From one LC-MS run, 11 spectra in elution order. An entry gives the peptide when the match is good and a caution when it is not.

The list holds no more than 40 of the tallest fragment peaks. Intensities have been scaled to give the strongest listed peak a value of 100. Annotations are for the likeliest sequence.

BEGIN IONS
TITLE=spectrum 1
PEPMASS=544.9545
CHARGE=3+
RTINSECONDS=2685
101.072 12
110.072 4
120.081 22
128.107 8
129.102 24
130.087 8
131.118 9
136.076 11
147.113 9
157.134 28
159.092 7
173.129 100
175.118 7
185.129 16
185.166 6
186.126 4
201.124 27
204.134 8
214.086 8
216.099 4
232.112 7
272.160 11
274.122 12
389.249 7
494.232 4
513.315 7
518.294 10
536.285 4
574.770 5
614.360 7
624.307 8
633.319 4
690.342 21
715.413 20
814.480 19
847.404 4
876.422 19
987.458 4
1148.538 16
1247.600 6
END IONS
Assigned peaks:
imm Q	101.072
y1-H2O	129.102
y1-NH3	130.087
y1	147.113
internal AI-CO	157.134
imm W	159.092
a2	173.129
internal AI	185.129
y2-H2O	186.126
b2	201.124
y2	204.134
internal SQ	216.099
b3	272.160
y4	389.249
y9-NH3 2+	494.232
y5	518.294
y11 2+	574.770
y12 2+	624.307
y6	633.319
y7	690.342
y8	876.422
y9-NH3	987.458
y11	1148.538
y12	1247.600
Assignment: TVAIVGSQWGDEGKGK at M+1 99%
Theoretical neutral mass: 1630.8315 Da
Bond coverage: 11 of 15
Species: Clostridioides difficile
Precursor neutral mass: 1631.842 Da (M+1 peak)

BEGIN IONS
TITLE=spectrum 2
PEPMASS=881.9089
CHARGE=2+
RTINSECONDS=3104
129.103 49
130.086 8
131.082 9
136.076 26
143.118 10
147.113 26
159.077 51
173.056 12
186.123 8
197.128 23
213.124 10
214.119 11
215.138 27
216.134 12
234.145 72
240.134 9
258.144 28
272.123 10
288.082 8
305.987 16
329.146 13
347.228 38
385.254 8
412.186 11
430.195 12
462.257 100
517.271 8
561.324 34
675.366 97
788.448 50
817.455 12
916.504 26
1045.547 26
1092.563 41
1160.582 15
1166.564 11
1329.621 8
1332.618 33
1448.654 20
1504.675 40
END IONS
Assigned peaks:
y1-H2O	129.103
y1-NH3	130.086
a2	131.082
y1	147.113
b2	159.077
internal GD	173.056
internal NV-CO	186.123
internal NV	214.119
y2-H2O	216.134
y2	234.145
b3-H2O	240.134
b3	258.144
internal VGD	272.123
internal DGD	288.082
internal NVD	329.146
y3	347.228
b5-H2O	412.186
b5	430.195
y4	462.257
y5	561.324
y6	675.366
y7	788.448
y8	916.504
y9	1045.547
y10	1160.582
y12	1332.618
y14	1504.675
Assignment: TGVGDGDDEQINVDLSK at M+1 99%
Theoretical neutral mass: 1760.8065 Da
Bond coverage: 13 of 16
Species: Clostridioides difficile
Precursor neutral mass: 1761.803 Da (M+1 peak)

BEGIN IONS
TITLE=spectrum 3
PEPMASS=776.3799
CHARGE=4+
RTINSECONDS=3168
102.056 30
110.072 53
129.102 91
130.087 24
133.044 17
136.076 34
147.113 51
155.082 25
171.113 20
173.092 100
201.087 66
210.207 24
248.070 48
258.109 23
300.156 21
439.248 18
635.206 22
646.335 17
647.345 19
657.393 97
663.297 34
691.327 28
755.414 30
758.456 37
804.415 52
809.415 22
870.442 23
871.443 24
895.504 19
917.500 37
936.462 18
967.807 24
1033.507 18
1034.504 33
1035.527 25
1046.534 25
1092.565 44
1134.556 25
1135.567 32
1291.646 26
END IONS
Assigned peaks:
imm E	102.056
imm H	110.072
y1-H2O	129.102
y1-NH3	130.087
imm C(cam)	133.044
y1	147.113
a2	173.092
b2	201.087
y9-H2O 2+	439.248
y7	657.393
y22 3+	809.415
y9	895.504
Assignment: AESC(+57.02)NLASQKEEMKELEEVHTPGAATIK at M+2 60%
Precursor neutral mass: 3101.490 Da (M+2 peak)

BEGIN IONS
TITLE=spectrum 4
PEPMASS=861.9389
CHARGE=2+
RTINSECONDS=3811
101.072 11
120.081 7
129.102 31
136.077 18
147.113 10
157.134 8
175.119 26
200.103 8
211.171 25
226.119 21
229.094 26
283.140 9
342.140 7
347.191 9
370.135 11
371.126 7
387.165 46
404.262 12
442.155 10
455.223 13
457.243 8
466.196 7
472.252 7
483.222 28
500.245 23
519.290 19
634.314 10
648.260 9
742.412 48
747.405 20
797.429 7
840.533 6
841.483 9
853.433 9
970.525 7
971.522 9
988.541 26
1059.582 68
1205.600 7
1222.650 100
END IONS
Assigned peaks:
imm Q	101.072
imm Y	136.077
y1	175.119
internal AQ	200.103
internal NN	229.094
b4-NH3	370.135
b4	387.165
y3	404.262
a5	472.252
b5-NH3	483.222
b5	500.245
y4	519.290
y5	634.314
y6	747.405
y8-H2O	970.525
y8-NH3	971.522
y8	988.541
y9	1059.582
y10-NH3	1205.600
y10	1222.650
Assignment: SANNIYAQIIDDTKR at M+1 90%
Theoretical neutral mass: 1720.8744 Da
Bond coverage: 9 of 14
Species: Clostridioides difficile
Precursor neutral mass: 1721.863 Da (M+1 peak)

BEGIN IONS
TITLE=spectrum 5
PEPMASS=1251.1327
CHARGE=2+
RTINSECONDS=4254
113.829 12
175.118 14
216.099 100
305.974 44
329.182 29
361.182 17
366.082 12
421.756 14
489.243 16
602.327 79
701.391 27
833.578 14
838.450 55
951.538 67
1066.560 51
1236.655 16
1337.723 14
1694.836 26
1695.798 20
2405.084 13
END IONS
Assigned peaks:
y1	175.118
b2	216.099
b3	329.182
y3	361.182
y4	489.243
y5	602.327
y6	701.391
y7	838.450
y8	951.538
y9	1066.560
y11	1236.655
y12	1337.723
y15	1694.836
Assignment: SQIFSTAADNQTAVDIHVLQGER at M+1 99%
Theoretical neutral mass: 2499.2354 Da
Bond coverage: 13 of 22
Species: Clostridioides difficile
Precursor neutral mass: 2500.251 Da (M+1 peak)

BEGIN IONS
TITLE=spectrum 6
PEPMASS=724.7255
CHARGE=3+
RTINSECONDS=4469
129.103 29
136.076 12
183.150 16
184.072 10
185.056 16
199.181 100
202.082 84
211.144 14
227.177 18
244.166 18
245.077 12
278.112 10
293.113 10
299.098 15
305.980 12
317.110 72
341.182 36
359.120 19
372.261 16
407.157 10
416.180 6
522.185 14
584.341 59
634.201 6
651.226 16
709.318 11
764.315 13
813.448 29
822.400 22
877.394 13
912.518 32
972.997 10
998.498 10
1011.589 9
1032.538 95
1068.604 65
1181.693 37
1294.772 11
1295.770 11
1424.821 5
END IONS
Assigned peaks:
y1-H2O	129.103
imm Y	136.076
a2	199.181
b2	227.177
y2	244.166
internal DE	245.077
internal NY	278.112
internal YE	293.113
internal PDK	341.182
internal DEN	359.120
y3	372.261
internal ENY	407.157
internal DENY	522.185
y5	584.341
y7	813.448
b7	877.394
y8	912.518
y17 2+	972.997
y9	1011.589
y10	1068.604
y11	1181.693
y12	1294.772
y12 13C	1295.770
Assignment: IIDENYEILGVVTQPDKPK at M+1 99%
Theoretical neutral mass: 2170.1522 Da
Bond coverage: 10 of 18
Species: Clostridioides difficile
Precursor neutral mass: 2171.155 Da (M+1 peak)

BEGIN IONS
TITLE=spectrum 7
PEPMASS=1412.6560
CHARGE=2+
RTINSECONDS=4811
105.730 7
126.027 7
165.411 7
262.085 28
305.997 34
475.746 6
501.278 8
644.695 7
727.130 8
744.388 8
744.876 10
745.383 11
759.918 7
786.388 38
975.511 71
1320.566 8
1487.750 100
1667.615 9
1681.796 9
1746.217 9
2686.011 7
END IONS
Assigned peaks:
b2	262.085
y4	501.278
y7	786.388
y12	1320.566
Assignment: NM(+15.99)ITGAAQMDGAILVC(+57.02)SATDGPMPQTR at M+2 55%
Precursor neutral mass: 2823.297 Da (M+2 peak)

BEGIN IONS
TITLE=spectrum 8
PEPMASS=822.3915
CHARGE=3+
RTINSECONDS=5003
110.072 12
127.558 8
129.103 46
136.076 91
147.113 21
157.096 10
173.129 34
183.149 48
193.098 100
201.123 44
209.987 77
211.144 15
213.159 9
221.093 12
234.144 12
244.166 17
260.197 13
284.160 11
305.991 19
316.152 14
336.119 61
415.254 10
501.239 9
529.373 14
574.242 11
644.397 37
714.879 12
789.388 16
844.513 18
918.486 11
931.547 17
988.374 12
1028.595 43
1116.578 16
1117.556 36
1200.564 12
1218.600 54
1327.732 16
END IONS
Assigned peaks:
imm H	110.072
y1-H2O	129.103
imm Y	136.076
y1	147.113
internal SL-CO	173.129
a2	193.098
internal SL	201.123
internal LV	213.159
b2	221.093
y2	260.197
internal SLD	316.152
b3	336.119
y5	529.373
internal LYHC(+57.02)	574.242
y6	644.397
y8	844.513
y9	931.547
y10	1028.595
Assignment: GYDIDLYHC(+57.02)PSDPSSLDGLVIK at M+1 90%
Theoretical neutral mass: 2463.1628 Da
Bond coverage: 9 of 21
Species: Clostridioides difficile
Precursor neutral mass: 2464.153 Da (M+1 peak)

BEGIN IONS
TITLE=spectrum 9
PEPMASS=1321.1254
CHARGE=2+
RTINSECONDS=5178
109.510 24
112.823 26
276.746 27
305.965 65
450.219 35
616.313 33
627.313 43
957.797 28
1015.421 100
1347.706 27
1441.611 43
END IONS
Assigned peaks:
y4	450.219
b6-H2O	627.313
y9	1015.421
y13	1441.611
Assignment: MGIETIIVNNNPETVSTDFDTSDK at M+1 55%
Precursor neutral mass: 2640.236 Da (M+1 peak)

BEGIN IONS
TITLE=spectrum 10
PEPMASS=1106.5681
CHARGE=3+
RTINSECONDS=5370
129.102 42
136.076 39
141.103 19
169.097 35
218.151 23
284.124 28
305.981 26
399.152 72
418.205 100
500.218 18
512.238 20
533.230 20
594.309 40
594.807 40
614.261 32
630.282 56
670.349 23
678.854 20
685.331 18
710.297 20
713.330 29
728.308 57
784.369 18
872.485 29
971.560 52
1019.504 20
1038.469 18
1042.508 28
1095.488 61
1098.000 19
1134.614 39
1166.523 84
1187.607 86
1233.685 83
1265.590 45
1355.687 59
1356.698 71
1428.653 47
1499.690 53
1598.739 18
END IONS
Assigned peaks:
y1-H2O	129.102
imm Y	136.076
b2-NH3	169.097
y2	218.151
internal PAD	284.124
internal PADD	399.152
internal PADDL	512.238
y11 2+	594.309
y11 2+ 13C	594.807
y6	670.349
b9	872.485
b10	971.560
y9	1019.504
b11	1134.614
y11	1187.607
b12	1233.685
y13	1355.687
y13 13C	1356.698
Assignment: KGSITSVQAVYVPADDLTDPAPATTFSHLDAK at M+2 90%
Theoretical neutral mass: 3314.6671 Da
Bond coverage: 9 of 31
Species: Clostridioides difficile
Precursor neutral mass: 3316.682 Da (M+2 peak)

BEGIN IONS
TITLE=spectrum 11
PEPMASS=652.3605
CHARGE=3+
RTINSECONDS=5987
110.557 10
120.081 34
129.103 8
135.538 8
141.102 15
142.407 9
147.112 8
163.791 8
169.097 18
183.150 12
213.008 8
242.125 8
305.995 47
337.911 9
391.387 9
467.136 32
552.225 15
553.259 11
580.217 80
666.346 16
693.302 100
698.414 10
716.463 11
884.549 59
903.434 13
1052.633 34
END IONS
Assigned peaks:
y1-H2O	129.103
internal PA-CO	141.102
y1	147.112
internal PA	169.097
b4	467.136
a5	552.225
b5	580.217
b6	693.302
y6	716.463
y8	884.549
b8	903.434
y10	1052.633
Assignment: C(+39.99)EHGIIPIPAPATIEILK 35%
Precursor neutral mass: 1954.060 Da

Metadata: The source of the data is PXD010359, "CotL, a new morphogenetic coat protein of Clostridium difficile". The sample under study is from Clostridioides difficile 630. Protein cleavage by trypsin. The fragmentation method was HCD, and the measurements were made on Q Exactive HF.